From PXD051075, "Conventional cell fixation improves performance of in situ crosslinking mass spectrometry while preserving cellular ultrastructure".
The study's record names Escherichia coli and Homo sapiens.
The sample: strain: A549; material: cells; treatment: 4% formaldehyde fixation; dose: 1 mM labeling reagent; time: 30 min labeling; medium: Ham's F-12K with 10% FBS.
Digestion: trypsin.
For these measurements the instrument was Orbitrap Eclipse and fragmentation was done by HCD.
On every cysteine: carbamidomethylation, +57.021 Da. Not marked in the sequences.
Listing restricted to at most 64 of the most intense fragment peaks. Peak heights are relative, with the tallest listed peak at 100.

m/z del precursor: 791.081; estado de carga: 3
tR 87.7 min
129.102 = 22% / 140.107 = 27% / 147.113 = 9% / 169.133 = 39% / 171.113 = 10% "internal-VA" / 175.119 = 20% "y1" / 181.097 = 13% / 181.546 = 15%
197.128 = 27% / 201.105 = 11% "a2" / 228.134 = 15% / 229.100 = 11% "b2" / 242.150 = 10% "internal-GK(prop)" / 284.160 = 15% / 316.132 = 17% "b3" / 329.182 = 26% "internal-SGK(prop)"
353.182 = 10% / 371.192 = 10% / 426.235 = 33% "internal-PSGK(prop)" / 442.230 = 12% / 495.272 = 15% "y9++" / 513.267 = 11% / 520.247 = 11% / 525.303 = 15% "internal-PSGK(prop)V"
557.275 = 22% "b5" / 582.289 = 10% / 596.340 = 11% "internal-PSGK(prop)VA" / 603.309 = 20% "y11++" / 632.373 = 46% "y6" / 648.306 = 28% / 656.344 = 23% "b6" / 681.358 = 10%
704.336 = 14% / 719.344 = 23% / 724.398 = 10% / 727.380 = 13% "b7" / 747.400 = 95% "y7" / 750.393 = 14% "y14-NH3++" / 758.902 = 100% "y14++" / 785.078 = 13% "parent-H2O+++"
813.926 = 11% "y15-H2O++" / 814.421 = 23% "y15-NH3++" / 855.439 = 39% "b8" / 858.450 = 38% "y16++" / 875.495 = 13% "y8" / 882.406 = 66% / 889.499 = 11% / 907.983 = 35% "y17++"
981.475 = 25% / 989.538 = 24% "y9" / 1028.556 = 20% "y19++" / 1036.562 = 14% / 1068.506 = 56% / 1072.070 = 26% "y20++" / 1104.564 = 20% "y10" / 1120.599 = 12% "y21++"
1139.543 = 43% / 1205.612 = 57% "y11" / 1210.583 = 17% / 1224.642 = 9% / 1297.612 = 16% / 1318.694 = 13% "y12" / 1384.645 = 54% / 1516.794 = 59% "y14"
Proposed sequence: MPSGK(prop)VAQPTITDNKDGTVTVR
Confidence: leaning